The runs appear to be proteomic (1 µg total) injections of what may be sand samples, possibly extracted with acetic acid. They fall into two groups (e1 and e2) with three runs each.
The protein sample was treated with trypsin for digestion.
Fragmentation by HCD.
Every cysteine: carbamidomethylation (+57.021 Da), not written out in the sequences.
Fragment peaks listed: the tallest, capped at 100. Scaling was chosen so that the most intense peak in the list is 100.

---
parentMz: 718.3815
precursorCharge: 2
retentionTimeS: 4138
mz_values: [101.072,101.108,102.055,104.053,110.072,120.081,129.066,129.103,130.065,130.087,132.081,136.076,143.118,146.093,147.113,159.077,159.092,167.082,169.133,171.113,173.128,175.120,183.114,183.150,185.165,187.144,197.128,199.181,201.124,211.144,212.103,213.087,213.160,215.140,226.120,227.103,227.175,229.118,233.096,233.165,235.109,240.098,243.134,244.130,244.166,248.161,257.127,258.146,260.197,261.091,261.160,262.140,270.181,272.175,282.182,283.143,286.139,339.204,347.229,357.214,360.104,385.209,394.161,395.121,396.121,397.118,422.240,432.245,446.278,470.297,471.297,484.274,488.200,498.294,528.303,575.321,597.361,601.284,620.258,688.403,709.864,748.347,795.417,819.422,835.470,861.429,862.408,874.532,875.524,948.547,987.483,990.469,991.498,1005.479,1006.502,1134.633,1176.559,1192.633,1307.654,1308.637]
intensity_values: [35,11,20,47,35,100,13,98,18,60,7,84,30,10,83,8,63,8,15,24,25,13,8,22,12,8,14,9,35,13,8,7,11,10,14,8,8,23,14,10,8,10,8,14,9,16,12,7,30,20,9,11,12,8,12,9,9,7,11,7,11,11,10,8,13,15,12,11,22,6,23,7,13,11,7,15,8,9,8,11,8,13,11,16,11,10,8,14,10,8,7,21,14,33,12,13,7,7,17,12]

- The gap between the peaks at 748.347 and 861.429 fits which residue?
  The gap comes to 113.082. The residue that fits is leucine or isoleucine (L/I), residue mass 113.084.

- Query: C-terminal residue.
  It is lysine (K).

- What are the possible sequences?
  KDEDLFIEWLK
Posterior probability: 99%

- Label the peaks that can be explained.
  101.108	a1
102.055	Imm-E
120.081	Imm-F
129.103	y1-H2O
130.087	y1-NH3
147.113	y1
159.092	Imm-W
226.120	b2-H2O
227.103	b2-NH3
244.130	b2
260.197	y2
360.104	int(DED)
446.278	y3
488.200	b4
575.321	y4
601.284	b5
688.403	y5
709.864	p-NH3++
748.347	b6
835.470	y6
861.429	b7
948.547	y7
990.469	b8
1176.559	b9
1192.633	y9
1307.654	y10
Likely interfering peptide: LDLGVVPLAGTIGEGTTQGLDK [z=3] - b2 229.118, y2 262.140, y4 432.245, b5 498.294, b6 597.361, y8 819.422